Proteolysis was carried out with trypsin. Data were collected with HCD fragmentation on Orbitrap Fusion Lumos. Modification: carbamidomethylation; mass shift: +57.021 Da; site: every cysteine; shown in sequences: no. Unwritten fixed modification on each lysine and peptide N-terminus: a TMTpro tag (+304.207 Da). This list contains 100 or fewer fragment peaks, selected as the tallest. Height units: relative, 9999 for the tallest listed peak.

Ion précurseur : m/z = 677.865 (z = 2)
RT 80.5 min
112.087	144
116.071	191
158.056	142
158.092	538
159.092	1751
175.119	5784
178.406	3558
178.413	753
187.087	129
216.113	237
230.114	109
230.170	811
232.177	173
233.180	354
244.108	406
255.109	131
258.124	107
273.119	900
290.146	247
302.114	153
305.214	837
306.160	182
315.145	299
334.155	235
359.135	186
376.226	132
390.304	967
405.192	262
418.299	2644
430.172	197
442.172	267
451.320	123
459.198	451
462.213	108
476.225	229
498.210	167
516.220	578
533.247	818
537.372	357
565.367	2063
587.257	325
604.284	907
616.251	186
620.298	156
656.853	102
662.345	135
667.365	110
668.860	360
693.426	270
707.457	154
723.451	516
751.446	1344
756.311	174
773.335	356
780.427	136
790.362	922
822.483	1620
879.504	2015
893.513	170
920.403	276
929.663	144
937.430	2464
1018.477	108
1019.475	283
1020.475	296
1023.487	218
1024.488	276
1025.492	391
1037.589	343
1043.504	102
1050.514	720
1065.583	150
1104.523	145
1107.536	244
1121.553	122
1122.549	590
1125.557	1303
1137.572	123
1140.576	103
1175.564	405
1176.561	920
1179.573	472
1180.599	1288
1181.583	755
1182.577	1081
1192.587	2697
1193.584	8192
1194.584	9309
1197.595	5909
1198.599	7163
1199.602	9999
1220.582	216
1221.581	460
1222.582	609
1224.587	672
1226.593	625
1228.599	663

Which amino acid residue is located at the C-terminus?
Arginine, R.

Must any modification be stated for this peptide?
No, none.

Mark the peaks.
175.119 is y1 +R | 290.146 is y2 +D | 476.225 is y3 +W | 533.247 is y4 +G | 604.284 is y5 +A | 790.362 is y6 +W | 937.430 is y7 +F | 418.299 is b1 +L | 565.367 is b2 +F | 751.446 is b3 +W | 822.483 is b4 +A | 879.504 is b5 +G | 1065.583 is b6 +W | 158.092 is y1-17 | 273.119 is y2-17 | 459.198 is y3-17 | 516.220 is y4-17 | 258.124 is y4-18(2+) | 587.257 is y5-17 | 773.335 is y6-17 | 920.403 is y7-17 | 390.304 is a1 | 537.372 is a2 | 723.451 is a3 | 1037.589 is a6 | 668.860 is parent-18(2+) | 315.145 is internal WAG | 359.135 is internal GWD | 405.192 is internal FWA | 430.172 is internal AGWD | 462.213 is internal FWAG | 112.087 is imm(R-17) | 159.092 is imm(W) | 305.214 is cleaved tag

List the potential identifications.
LFWAGWDR - firm

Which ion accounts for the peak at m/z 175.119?
Identity of m/z 175.119: y1 - the last residue (R), charge 1+.

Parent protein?
Lysyl endopeptidase (Q7M135, Lysobacter enzymogenes), residues 129 to 136 (not unique: other genes encoding it, 1).

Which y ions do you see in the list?
y1, y2, y3, y4, y5, y6 and y7.